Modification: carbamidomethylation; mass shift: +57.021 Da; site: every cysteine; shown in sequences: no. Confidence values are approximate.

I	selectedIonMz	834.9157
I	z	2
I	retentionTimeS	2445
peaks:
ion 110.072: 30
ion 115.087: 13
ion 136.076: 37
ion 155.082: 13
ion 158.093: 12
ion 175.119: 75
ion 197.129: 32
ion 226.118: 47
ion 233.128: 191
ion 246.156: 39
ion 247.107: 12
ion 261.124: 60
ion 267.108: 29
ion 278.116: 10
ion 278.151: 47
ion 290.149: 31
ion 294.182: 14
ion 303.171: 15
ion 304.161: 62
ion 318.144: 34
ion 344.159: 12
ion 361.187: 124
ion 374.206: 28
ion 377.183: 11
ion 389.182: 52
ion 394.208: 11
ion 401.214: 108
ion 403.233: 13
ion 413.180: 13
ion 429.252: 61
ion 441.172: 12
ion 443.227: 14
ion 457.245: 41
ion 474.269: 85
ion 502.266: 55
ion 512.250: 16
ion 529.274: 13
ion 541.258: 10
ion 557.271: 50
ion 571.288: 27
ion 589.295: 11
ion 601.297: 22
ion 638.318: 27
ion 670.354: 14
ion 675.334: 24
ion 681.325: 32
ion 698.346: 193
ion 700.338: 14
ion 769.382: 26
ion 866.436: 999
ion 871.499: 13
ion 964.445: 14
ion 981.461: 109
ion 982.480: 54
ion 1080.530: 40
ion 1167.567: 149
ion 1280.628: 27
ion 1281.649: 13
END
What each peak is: y1 = 175.119 | y2 = 304.161 | y5 = 601.297 | y6 = 698.346 | y7 = 769.382 | y8 = 866.436 | y9 = 981.461 | y10 = 1080.530 | y11 = 1167.567 | b3 = 226.118 | b4 = 389.182 | b5 = 502.266 | b6 = 589.295 | y1-NH3 = 158.093 | y6-NH3 = 681.325 | y9-NH3 = 964.445 | b6-H2O = 571.288 | b7-H2O = 670.354 | a4 = 361.187 | a5 = 474.269 | internal GP = 155.082 | internal PY-CO = 233.128 | internal PY = 261.124 | internal GPY = 318.144 | internal PYL = 374.206 | internal PYLSVD = 675.334 | Imm-Y = 136.076
Matches:
1) AGPYLSVDPAPPAEER | very high, 99%
Calculated mass: 1667.8155 Da
Mass error: +0.8 ppm
Cleavages seen: 11 of 15
Species: Homo sapiens
Neutral mass: 1667.817 Da
Order taken from the database: A1-P3, P12-E14

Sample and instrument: Taxonomy: Homo sapiens. Peptides were fragmented with HCD.